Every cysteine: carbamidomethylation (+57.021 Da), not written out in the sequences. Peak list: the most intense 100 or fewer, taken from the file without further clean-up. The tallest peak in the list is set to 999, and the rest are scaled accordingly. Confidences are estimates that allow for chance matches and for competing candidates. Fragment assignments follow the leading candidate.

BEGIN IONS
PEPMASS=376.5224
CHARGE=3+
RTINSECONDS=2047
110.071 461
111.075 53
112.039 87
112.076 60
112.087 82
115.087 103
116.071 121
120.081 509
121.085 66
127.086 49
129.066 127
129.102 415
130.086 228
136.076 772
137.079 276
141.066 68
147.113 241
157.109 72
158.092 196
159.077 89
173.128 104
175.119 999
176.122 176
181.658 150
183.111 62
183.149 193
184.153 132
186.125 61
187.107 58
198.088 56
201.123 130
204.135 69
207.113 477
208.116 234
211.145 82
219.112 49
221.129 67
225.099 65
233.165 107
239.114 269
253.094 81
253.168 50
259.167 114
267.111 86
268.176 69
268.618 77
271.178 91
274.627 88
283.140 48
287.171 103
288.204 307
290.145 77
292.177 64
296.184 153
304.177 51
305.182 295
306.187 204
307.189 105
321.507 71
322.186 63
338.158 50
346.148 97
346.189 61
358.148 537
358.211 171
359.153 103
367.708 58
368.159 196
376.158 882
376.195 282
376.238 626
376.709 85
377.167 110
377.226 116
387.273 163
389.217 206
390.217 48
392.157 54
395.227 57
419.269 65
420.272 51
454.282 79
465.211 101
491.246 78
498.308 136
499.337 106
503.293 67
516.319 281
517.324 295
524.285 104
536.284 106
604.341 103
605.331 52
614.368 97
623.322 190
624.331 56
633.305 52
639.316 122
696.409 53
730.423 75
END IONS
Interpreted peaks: 175.119 y1, 376.158 internal M(ox)EV, 110.071 immonium H, 288.204 y2, 516.319 y4, 239.114 b2, 158.092 y1-17, 368.159 b3, 176.122 y1 iso1, 387.273 y3, 498.308 y4-18, 465.211 b4, 271.178 y2-17, 112.087 immonium R-17, 157.109 y1-18, 111.075 immonium H iso1, 696.409 y6-64
First choice: THEPM(ox)EVLR
How sure: 0.99
Mods: oxidation on M5; Monoisotopic mass: 1126.5441 Da; Precursor mass error: +1.1 ppm; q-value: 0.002; Protein's organism: Mycobacterium tuberculosis; Neutral mass: 1126.545 Da; Stretches of unproven order: T1-H2

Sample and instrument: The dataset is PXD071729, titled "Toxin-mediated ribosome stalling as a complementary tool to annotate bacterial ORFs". The material is from Mycobacterium tuberculosis H37Rv. The study uses induction of the ribosome-stalling toxin VapC4 in Mycobacterium tuberculosis to find newly synthesized proteins and help annotate open reading frames. A vapC4 expression plasmid was induced (or not) with anhydrotetracycline in a parental strain and a vapBC4 deletion strain, and nascent proteins were labelled and enriched. For digestion, trypsin was used. These spectra were measured on Orbitrap Eclipse.